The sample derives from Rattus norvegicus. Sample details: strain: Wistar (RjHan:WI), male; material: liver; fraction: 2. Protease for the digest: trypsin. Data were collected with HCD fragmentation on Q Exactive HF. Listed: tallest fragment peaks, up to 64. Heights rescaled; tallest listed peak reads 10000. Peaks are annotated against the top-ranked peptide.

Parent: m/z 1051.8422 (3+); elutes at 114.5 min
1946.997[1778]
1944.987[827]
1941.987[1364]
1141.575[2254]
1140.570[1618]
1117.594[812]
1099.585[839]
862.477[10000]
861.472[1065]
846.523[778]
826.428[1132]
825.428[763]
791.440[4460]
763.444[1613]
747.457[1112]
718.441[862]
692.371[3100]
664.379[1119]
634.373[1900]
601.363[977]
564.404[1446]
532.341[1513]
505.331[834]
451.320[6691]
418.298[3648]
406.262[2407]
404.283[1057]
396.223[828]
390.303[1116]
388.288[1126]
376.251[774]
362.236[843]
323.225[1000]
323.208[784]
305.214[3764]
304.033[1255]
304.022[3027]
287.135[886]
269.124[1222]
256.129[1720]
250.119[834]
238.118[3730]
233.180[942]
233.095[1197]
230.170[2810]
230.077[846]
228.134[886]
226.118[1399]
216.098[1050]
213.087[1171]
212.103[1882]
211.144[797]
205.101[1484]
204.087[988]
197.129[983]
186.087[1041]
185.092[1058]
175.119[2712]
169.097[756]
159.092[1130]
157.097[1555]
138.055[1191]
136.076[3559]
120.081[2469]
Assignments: F immonium = 120.081, Y immonium = 136.076, internal APG = 226.118, internal PGT-H2O = 238.118, internal PGT = 256.129, internal GQT-H2O = 269.124, internal GQT = 287.135, intact tag = 305.214, a1 = 390.303, b1 = 418.298, b2 = 532.341, a3 = 664.379, b3 = 692.371, a4 = 763.444, b4 = 791.440, b5 = 862.477, b8-H2O = 1099.585, b8 = 1117.594
Candidate: (tmtpro)-INC(cam)VAPGTIYSQTAVDNYGELGQTMF [60%]